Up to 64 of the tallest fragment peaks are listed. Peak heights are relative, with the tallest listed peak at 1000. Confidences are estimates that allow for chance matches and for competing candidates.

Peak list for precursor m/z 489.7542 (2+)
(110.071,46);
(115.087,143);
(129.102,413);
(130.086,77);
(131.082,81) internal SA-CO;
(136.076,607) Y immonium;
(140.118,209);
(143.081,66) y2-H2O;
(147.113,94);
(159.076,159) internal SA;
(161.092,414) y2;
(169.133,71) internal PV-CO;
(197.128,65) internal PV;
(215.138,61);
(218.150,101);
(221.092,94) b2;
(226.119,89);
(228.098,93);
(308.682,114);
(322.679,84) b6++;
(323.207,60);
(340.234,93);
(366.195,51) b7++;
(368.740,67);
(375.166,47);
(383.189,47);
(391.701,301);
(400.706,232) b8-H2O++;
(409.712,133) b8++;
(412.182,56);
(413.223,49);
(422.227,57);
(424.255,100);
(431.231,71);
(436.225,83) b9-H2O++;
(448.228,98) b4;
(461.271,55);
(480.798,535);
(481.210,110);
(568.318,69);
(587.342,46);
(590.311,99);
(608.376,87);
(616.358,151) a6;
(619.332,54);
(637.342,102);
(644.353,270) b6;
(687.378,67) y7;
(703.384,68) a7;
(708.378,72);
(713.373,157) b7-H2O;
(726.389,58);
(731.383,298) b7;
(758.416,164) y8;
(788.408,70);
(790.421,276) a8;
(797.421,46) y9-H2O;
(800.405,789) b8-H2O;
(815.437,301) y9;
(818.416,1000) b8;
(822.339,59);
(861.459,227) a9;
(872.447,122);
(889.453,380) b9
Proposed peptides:
1. YGARPVSSAA | confident, 99%
Modified residues: none | Molecular formula: C42H67N13O14 | Explained intensity: 62% | Bond coverage: 8 of 9 | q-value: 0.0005 | Protein match: Keratin, type I cytoskeletal 18 (KRT18, P05783) | Position in protein: 24-33 | Measured neutral mass: 977.494 Da | Order taken from the database: P5-V6

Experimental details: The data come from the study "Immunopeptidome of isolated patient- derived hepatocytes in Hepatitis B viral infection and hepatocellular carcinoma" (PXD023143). The sample derives from Homo sapiens. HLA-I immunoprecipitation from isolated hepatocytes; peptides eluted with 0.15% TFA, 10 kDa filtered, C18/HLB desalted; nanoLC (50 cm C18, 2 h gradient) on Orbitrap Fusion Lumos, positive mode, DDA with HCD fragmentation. Recorded for this sample: extract: HLA-I bound peptides (immunoprecipitation). No protease was added before measurement. MS instrument: Orbitrap Fusion Lumos | fragmentation: HCD.